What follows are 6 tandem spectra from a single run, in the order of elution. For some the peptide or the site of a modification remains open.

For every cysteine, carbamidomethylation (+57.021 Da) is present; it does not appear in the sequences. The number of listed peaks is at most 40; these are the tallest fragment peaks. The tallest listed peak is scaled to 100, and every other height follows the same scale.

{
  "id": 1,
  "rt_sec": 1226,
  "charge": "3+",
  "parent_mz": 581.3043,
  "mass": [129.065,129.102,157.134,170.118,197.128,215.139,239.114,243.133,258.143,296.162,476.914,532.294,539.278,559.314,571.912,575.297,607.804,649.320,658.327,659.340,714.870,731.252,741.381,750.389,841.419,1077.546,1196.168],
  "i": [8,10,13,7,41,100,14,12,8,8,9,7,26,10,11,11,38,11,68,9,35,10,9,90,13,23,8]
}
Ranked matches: {"EIAITHHVK[+114.0429]EGHEK": "75%", "EIAITHHVKEGHEK[+114.0429]": "15%"}
Protein match: Ribosomal protein S6 kinase alpha-3 (Rps6ka3, P18654)
Marked peaks under the best match: 129.102 (y1-H2O), 215.139 (a2), 239.114 (TH internal), 243.133 (b2), 258.143 (y2-H2O), 296.162 (b3-H2O), 476.914 (y11+++), 539.278 (y8++), 575.297 (parent-H2O+++), 607.804 (y9++), 649.320 (y10-H2O++), 658.327 (y10++), 714.870 (y11++), 741.381 (y12-H2O++), 750.389 (y12++), 841.419 (y6), 1077.546 (y8)

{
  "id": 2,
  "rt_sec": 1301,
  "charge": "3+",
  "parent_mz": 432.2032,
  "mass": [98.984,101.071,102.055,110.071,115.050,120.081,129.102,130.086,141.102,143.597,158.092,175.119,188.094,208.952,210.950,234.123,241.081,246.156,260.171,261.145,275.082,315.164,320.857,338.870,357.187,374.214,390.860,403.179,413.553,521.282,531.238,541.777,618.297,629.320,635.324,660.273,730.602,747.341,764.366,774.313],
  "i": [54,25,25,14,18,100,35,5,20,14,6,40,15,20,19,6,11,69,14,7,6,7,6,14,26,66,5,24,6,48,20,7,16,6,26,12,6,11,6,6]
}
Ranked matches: {"K[+114.0429]CQENFQAR": "99%"}
Chemical formula: C52H83N19O18S; Explained intensity: 63%; Backbone bonds with an ion: 7 of 8; Protein match: Serine protease FAM111A (Fam111a, Q9D2L9)
Marked peaks: 101.071 (imm(Q)), 102.055 (imm(E)), 120.081 (imm(F)), 158.092 (y1-NH3), 175.119 (y1), 246.156 (y2), 261.145 (y4++), 357.187 (y3-NH3), 374.214 (y3), 403.179 (b2), 521.282 (y4), 531.238 (b3), 618.297 (y5-NH3), 635.324 (y5), 660.273 (b4), 747.341 (y6-NH3), 764.366 (y6), 774.313 (b5)

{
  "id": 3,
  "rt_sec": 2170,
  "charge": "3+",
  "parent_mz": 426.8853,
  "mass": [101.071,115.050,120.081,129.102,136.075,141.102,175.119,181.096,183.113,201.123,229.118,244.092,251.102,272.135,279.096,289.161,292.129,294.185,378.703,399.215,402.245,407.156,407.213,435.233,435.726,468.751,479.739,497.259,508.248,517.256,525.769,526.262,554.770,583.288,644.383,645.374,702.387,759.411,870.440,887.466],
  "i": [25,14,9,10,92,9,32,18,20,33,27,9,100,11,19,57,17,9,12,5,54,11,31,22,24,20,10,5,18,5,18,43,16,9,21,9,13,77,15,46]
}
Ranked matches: {"IDYQDK[+114.0429]LNR": "99%"}
Chemical formula: C54H87N17O19; Explained intensity: 73%; Backbone bonds with an ion: 8 of 8; Protein match: Lysosomal alpha-mannosidase (Man2b1, O09159)
Marked peaks: 101.071 (imm(Q)), 136.075 (imm(Y)), 175.119 (y1), 201.123 (a2), 229.118 (b2), 244.092 (QD internal), 251.102 (DY-CO internal), 272.135 (y2-NH3), 279.096 (DY internal), 289.161 (y2), 292.129 (YQ internal), 402.245 (y3), 407.156 (DYQ internal), 435.233 (y6-H2O++), 435.726 (y6-NH3++), 517.256 (y7-NH3++), 525.769 (y7++), 583.288 (y8++), 644.383 (y4), 759.411 (y5), 870.440 (y6-NH3), 887.466 (y6)

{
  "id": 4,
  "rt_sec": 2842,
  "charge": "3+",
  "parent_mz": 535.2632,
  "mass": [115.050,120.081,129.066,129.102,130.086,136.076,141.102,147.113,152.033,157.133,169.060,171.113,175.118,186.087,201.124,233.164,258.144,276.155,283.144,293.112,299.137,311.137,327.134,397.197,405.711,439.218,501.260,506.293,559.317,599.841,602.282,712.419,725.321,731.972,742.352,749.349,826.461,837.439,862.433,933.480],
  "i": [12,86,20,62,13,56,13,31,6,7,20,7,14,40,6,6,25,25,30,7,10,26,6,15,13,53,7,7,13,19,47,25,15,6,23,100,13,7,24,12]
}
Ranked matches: {"GQEK[+114.0429]NALFYYEK": "99%"}
Chemical formula: C73H106N18O23; Explained intensity: 75%; Backbone bonds with an ion: 7 of 11; Protein match: Antiviral innate immune response effector IFIT1 (Ifit1, Q64282)
Marked peaks: 120.081 (imm(F)), 129.102 (y1-H2O), 130.086 (y1-NH3), 136.076 (imm(Y)), 147.113 (y1), 169.060 (b2-NH3), 186.087 (b2), 258.144 (y2-H2O), 276.155 (y2), 283.144 (FY-CO internal), 293.112 (YE internal), 299.137 (YY-CO internal), 311.137 (FY internal), 327.134 (YY internal), 439.218 (y3), 602.282 (y4), 725.321 (b6-NH3), 742.352 (b6), 749.349 (y5), 862.433 (y6)

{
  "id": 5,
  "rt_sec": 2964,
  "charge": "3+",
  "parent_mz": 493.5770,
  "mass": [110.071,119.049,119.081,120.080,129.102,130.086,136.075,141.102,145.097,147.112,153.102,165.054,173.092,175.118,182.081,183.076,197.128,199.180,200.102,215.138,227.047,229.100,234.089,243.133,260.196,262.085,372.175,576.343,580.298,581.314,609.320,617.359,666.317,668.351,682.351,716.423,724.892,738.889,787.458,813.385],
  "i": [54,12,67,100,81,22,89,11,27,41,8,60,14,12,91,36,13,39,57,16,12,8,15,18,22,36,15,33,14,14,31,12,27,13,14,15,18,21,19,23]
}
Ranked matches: {"TCPMCK[+114.0429]LDVIK": "90%"}
Chemical formula: C61H107N17O19S3; Explained intensity: 20%; Backbone bonds with an ion: 3 of 10; Protein match: E3 ubiquitin-protein ligase RNF149 (Rnf149, Q3U2C5)
Marked peaks: 129.102 (y1-H2O), 130.086 (y1-NH3), 147.112 (y1), 234.089 (a2), 260.196 (y2), 262.085 (b2), 609.320 (y9++)

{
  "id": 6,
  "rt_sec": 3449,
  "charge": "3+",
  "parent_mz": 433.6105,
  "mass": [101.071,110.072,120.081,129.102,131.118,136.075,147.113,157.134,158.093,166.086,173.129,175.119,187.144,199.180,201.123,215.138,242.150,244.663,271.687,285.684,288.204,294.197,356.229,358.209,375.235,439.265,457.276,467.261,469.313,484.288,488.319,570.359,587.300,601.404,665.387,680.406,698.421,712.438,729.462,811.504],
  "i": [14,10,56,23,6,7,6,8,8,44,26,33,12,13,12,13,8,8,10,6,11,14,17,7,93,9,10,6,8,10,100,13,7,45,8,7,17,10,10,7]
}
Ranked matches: {"LTK[+114.0429]LQILSLR": "99%"}
Chemical formula: C58H107N17O16; Explained intensity: 69%; Backbone bonds with an ion: 8 of 9; Protein match: Ras suppressor protein 1 (Rsu1, Q01730)
Marked peaks: 101.071 (imm(Q)), 158.093 (y1-NH3), 173.129 (LS-CO internal), 175.119 (y1), 187.144 (a2), 201.123 (LS internal), 215.138 (b2), 242.150 (LQ internal), 244.663 (y4++), 285.684 (b4++), 288.204 (y2), 356.229 (y6-H2O++), 358.209 (y3-NH3), 375.235 (y3), 439.265 (b3-H2O), 457.276 (b3), 484.288 (K[+114.0429]LQ internal), 488.319 (y4), 570.359 (b4), 601.404 (y5), 680.406 (b5-H2O), 698.421 (b5), 712.438 (y6-NH3), 729.462 (y6), 811.504 (b6)

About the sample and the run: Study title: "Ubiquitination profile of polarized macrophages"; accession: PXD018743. The sample material stems from Mus musculus. Conditions of this sample: material: macrophages; treatment: lipopolysaccharide; extract: K-ε-GG ubiquitin remnant peptide enrichment. Digestion of the proteins employed trypsin. Measured on Q Exactive (HCD).